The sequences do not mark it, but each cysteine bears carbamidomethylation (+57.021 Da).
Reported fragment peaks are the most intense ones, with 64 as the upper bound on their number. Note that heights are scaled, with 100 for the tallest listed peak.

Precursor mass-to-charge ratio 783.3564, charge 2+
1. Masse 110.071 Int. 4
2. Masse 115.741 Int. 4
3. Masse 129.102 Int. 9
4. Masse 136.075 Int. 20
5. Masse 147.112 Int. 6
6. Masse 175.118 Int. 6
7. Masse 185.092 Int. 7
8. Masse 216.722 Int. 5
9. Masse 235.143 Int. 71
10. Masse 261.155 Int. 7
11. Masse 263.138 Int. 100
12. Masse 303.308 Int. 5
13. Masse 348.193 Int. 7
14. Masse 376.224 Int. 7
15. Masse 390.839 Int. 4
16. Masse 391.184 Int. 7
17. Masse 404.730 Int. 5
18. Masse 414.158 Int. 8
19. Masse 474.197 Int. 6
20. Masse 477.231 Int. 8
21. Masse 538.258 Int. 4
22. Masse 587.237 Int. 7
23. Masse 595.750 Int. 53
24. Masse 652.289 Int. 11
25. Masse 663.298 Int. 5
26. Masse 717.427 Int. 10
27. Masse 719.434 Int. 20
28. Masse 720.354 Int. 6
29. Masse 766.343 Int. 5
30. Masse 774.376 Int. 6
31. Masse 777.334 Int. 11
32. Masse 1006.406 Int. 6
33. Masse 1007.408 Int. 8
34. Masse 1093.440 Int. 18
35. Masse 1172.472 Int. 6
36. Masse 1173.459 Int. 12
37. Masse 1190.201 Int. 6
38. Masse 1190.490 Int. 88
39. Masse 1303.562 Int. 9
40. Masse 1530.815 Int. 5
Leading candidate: YVIPSNDNGESENK (99%)
Matched intensity: 81%; Backbone bonds with an ion: 9 of 13; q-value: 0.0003; Stretches of unproven order: Y1-V2, N6-D7, G9-E10, S11-E12
Matched peaks:
  263.138 b2
  1190.490 y11
  235.143 a2
  595.750 y11 2+
  136.075 imm. Y
  1093.440 y10
  1173.459 y11-NH3
  652.289 y12 2+
  777.334 y7
  129.102 y1-H2O
  1303.562 y12
  414.158 internal PSND
  477.231 y4
  1007.408 y9 M+1
  261.155 y2
  376.224 b3
  587.237 y11-NH3 2+
  185.092 internal PS
  1006.406 y9
  147.112 y1
  1172.472 y11-H2O
  663.298 y6

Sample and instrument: Digested with trypsin. Fragmentation used: HCD.